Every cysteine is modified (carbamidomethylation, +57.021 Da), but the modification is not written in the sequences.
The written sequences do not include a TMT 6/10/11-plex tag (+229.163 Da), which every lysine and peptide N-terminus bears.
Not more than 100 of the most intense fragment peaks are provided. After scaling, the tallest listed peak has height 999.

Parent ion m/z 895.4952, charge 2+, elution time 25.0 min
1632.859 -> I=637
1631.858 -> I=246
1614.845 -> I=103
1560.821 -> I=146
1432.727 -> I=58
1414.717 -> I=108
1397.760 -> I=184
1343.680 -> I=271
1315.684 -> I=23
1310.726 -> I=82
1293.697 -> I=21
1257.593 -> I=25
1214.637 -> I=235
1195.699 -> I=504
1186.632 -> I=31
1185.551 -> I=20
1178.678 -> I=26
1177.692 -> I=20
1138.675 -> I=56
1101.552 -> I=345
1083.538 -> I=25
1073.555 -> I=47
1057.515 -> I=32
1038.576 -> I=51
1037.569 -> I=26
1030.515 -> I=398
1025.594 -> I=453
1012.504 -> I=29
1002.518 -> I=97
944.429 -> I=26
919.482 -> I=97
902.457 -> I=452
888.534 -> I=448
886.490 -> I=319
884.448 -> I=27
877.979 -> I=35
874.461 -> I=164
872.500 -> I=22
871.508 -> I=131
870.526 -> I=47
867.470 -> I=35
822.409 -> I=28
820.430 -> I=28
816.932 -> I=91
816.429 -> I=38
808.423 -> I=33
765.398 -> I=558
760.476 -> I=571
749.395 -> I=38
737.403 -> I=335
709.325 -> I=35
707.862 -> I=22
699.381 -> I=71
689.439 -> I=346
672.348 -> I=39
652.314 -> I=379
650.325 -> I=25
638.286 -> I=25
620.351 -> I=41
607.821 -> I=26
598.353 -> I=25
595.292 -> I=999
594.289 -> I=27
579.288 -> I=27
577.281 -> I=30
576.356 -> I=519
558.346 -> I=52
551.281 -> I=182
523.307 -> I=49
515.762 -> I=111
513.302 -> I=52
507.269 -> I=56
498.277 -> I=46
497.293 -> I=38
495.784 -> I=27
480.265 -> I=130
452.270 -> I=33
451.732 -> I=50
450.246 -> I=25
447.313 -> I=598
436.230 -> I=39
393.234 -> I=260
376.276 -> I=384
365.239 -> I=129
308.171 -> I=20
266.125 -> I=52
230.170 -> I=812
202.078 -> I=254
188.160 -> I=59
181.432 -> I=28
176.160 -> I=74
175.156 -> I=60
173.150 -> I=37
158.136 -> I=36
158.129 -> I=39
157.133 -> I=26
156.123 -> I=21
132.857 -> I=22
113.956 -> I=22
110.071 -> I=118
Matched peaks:
m/z 110.071: imm(H)
m/z 230.170: intact tag
m/z 266.125: HQ internal
m/z 308.171: GLH internal
m/z 365.239: a1+
m/z 376.276: y1+
m/z 393.234: b1+
m/z 436.230: GLHQ internal
m/z 447.313: y2+
m/z 450.246: LHQA internal
m/z 451.732: b6++
m/z 452.270: a2+
m/z 480.265: b2+
m/z 513.302: y7++
m/z 515.762: b7++
m/z 551.281: b8++
m/z 558.346: y3-H2O+
m/z 576.356: y3+
m/z 577.281: b3-H2O+
m/z 595.292: b3+
m/z 598.353: y9++
m/z 607.821: b9++
m/z 652.314: b4+
m/z 672.348: b10++
m/z 689.439: y4+
m/z 699.381: y11++
m/z 707.862: b11++
m/z 737.403: a5+
m/z 760.476: y5+
m/z 765.398: b5+
m/z 870.526: y6-H2O+
m/z 871.508: y6-NH3+
m/z 874.461: a6+
m/z 884.448: b6-H2O+
m/z 886.490: precursor-H2O++
m/z 888.534: y6+
m/z 902.457: b6+
m/z 1002.518: a7+
m/z 1012.504: b7-H2O+
m/z 1025.594: y7+
m/z 1030.515: b7+
m/z 1073.555: a8+
m/z 1083.538: b8-H2O+
m/z 1101.552: b8+
m/z 1138.675: y8+
m/z 1177.692: y9-H2O+
m/z 1178.678: y9-NH3+
m/z 1195.699: y9+
m/z 1214.637: b9+
m/z 1293.697: y10-NH3+
m/z 1310.726: y10+
m/z 1315.684: a10+
m/z 1343.680: b10+
m/z 1397.760: y11+
m/z 1414.717: b11+
Suggested sequence: YSDGLHQAIEAK (99%)
Modifications: only the fixed ones; Chemical formula: C74[13C]8H130N18[15N]2O24; Monoisotopic mass: 1788.9776 Da; Explained intensity: 80%; Backbone bonds with an ion: 11 of 11; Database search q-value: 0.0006

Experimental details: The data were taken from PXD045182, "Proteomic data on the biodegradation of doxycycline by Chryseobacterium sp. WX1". The specimen is from Chryseobacterium sp. P567. The sample: strain: WX1; material: cells; time: 24 h; medium: doxycycline degradation medium. Digestion enzyme: trypsin. How were the spectra acquired? On Orbitrap Exploris 480, using HCD.